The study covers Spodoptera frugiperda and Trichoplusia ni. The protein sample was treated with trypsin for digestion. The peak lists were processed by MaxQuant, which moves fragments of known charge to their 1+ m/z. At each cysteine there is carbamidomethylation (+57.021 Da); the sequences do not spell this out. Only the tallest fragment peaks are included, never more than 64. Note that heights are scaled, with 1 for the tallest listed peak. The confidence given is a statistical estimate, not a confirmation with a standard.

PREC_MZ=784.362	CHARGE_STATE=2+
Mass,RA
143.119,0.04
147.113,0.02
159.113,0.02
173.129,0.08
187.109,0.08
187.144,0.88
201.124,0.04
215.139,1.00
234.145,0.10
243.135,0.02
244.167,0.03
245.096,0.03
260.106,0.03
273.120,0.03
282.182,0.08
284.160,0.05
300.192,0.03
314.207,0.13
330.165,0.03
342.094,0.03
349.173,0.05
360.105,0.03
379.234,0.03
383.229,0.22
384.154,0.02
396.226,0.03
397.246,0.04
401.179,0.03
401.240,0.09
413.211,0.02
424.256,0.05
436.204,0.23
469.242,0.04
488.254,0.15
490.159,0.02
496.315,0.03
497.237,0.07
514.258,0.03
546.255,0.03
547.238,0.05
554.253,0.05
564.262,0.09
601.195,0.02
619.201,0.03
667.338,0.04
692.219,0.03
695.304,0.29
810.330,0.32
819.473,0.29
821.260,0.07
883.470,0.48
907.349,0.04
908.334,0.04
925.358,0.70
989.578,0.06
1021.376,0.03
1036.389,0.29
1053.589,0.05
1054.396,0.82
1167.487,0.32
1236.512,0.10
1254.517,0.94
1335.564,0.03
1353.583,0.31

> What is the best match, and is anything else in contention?
TLVSIEN(+0.98)DMQSDSK (confidence 99%)

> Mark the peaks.
147.113 = y1 +K; 234.145 = y2 +S; 349.173 = y3 +D; 436.204 = y4 +S; 564.262 = y5 +Q; 695.304 = y6 +M; 810.330 = y7 +D; 925.358 = y8 +N(+0.98); 1054.396 = y9 +E; 1167.487 = y10 +I; 1254.517 = y11 +S; 1353.583 = y12 +V; 215.139 = b2 +TL; 314.207 = b3 +V; 401.240 = b4 +S; 546.255 = y5-H2O; 547.238 = y5-NH3; 907.349 = y8-H2O; 908.334 = y8-NH3; 1036.389 = y9-H2O; 1236.512 = y11-H2O; 1335.564 = y12-H2O; 383.229 = b4-H2O; 496.315 = b5-H2O; 187.144 = a2; 159.113 = internal-VS-CO; 173.129 = internal-SI-CO; 187.109 = internal-VS; 201.124 = internal-SI; 243.135 = internal-IE; 260.106 = internal-MQ; 282.182 = internal-LVS-H2O; 300.192 = internal-LVS; 330.165 = internal-SIE; 342.094 = internal-EN(+0.98)D-H2O; 360.105 = internal-EN(+0.98)D; 490.159 = internal-N(+0.98)DMQ